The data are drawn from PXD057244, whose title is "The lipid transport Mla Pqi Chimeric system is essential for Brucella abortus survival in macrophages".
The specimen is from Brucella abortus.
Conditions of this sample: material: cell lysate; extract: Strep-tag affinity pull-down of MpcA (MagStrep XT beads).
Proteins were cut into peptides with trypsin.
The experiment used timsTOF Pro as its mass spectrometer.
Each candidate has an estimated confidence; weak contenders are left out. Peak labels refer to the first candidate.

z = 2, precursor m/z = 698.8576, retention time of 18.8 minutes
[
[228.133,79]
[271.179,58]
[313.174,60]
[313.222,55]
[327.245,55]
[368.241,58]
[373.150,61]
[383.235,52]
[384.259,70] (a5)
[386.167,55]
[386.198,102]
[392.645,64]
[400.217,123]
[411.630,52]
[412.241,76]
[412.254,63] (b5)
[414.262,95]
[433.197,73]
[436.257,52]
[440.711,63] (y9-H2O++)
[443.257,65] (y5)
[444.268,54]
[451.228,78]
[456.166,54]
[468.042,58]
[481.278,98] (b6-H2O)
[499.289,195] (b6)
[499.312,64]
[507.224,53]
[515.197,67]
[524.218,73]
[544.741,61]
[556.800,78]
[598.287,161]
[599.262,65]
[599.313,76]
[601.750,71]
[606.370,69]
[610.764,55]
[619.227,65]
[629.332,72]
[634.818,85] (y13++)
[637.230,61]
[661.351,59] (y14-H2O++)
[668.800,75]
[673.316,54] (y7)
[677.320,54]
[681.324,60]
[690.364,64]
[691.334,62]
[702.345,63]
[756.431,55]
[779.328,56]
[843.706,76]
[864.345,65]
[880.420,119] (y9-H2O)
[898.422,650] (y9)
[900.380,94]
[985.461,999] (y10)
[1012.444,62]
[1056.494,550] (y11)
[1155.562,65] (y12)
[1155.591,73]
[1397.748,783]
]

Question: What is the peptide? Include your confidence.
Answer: GAIVASPQDDGPAAK (confidence 99%)